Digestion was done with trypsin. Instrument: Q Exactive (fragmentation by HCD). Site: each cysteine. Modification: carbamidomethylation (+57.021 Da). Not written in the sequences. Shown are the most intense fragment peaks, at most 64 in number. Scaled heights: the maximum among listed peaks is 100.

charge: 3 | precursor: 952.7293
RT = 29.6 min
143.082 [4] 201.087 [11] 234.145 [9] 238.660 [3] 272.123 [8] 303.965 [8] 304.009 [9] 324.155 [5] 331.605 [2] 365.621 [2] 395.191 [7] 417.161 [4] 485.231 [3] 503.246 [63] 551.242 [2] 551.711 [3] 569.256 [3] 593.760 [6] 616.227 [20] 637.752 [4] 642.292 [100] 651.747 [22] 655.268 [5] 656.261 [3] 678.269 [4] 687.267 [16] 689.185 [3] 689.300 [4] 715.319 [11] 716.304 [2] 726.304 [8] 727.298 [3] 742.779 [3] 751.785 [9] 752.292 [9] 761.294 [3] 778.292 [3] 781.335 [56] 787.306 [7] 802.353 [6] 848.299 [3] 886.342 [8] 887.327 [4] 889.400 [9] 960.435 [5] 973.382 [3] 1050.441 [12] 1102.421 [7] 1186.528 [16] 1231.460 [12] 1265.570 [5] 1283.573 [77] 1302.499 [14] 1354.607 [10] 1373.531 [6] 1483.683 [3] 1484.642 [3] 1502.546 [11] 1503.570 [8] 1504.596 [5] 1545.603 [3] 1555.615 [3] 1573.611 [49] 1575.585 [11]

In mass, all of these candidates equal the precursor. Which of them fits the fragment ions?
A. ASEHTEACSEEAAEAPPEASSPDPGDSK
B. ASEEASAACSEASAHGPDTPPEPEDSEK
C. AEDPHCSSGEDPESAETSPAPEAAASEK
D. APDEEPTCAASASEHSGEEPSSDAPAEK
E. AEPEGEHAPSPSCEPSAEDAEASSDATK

Option A.

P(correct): 99%
Explained peaks:
mz,ion
234.145,y2
503.246,y5
715.319,y7
802.353,y8
889.400,y9
960.435,y10
1186.528,y12
593.760,y12++
1283.573,y13
642.292,y13++
1354.607,y14
1483.683,y15
655.268,b6
726.304,b7
886.342,b8
973.382,b9
1102.421,b10
551.711,b10++
1231.460,b11
616.227,b11++
1302.499,b12
651.747,b12++
1373.531,b13
687.267,b13++
1502.546,b14
751.785,b14++
1573.611,b15
787.306,b15++
485.231,y5-H2O
1265.570,y13-H2O
678.269,b13-H2O++
742.779,b14-H2O++
1555.615,b15-H2O
778.292,b15-H2O++
1545.603,a15
143.082,internal-AA
201.087,internal-EA
272.123,internal-EAA
324.155,internal-PPE
395.191,internal-EAPP
417.161,internal-SEEA
569.256,internal-PPEASS
752.292,b14++ M+1